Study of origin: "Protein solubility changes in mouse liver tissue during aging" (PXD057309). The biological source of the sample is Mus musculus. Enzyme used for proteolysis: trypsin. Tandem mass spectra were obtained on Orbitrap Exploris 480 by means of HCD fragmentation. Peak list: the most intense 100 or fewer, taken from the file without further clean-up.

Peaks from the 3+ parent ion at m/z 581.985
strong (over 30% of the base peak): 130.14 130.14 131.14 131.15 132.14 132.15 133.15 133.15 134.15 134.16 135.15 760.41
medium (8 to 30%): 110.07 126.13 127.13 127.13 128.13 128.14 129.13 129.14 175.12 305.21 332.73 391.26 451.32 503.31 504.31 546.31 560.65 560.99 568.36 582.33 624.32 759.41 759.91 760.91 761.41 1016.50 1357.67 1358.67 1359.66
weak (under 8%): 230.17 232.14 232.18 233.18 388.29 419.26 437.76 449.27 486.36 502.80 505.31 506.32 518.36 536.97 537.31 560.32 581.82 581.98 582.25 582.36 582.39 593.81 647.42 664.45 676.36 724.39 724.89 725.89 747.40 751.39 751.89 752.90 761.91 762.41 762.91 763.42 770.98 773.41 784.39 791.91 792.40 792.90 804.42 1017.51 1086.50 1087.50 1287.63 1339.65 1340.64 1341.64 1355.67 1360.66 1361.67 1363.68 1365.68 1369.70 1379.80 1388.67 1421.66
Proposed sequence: [TMTpro]-NM[Oxidation]SSAGPDGRK[TMTpro]
Confidence: 99%
Modified residues: a TMTpro tag on the N-terminus, oxidation on M2 and a TMTpro tag on K11
Elemental formula: C59[13C]14H124N18[15N]4O24S
Theoretical neutral mass: 1742.9231 Da
Intensity explained: 72%
Bond coverage: 5 of 10
From protein: Plakophilin-2 (Pkp2, Q9CQ73)
Organism: Mus musculus
Measured neutral mass: 1742.933 Da
Residues the ladder does not order: M2-S3, A5-D8, G9-R10
Fragment matches:
- 134.15: tag reporter
- 132.15: tag reporter
- 133.15: tag reporter
- 132.14: tag reporter
- 133.15: tag reporter
- 135.15: tag reporter
- 134.16: tag reporter
- 131.14: tag reporter
- 131.15: tag reporter
- 130.14: tag reporter
- 130.14: tag reporter
- 560.65: precursor-CH4SO³⁺
- 129.14: tag reporter
- 128.14: tag reporter
- 129.13: tag reporter
- 128.13: tag reporter
- 332.73: y3²⁺
- 127.13: tag reporter
- 126.13: tag reporter
- 127.13: tag reporter
- 560.99: precursor-CH4SO³⁺ M+1
- 305.21: whole tag
- 391.26: a1
- 451.32: y1
- 1016.50: b8-CH4SO
- 546.31: y8²⁺
- 664.45: y3
- 419.26: b1
- 502.80: y7²⁺
- 676.36: b4-CH4SO
- 804.42: b6-CH4SO
- 647.42: y3-NH3
- 581.98: precursor³⁺
- 1017.51: b8-CH4SO M+1
- 747.40: b5-CH4SO